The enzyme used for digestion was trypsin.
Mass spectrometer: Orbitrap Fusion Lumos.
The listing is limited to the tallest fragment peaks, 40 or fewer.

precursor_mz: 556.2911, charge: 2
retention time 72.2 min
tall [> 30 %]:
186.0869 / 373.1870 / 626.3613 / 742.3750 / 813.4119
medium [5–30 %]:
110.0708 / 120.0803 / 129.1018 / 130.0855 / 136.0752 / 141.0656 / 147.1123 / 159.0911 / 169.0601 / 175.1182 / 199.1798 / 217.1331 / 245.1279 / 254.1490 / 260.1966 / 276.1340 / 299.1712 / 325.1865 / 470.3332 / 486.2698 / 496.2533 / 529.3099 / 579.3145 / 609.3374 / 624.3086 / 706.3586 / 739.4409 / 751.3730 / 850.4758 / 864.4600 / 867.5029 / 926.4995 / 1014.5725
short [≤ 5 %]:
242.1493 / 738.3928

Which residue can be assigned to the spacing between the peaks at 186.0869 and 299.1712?
Gap 113.0843: leucine or isoleucine (L/I), residue mass 113.0841.

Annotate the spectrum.
147.11 (y1); 260.20 (y2); 579.31 (y5); 742.38 (y6); 813.41 (y7); 926.50 (y8); 186.09 (b2); 299.17 (b3); 129.10 (y1-H2O); 130.09 (y1-NH3); 169.06 (b2-NH3); 120.08 (imm F); 136.08 (imm Y)

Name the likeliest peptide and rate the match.
ANLAYGDFIK
Chance of being right: 99%

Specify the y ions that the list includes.
y1, y2, y5, y6, y7 and y8.

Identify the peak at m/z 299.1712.
The ion at m/z 299.1712 is b3, corresponding to the first 3 residues (ANL), charge 1+.

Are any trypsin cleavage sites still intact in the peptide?
No site was missed.

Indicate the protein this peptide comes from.
Membrane-associated phosphatidylinositol transfer protein 2 (PITPNM2, Q9BZ72), residues 535 to 544.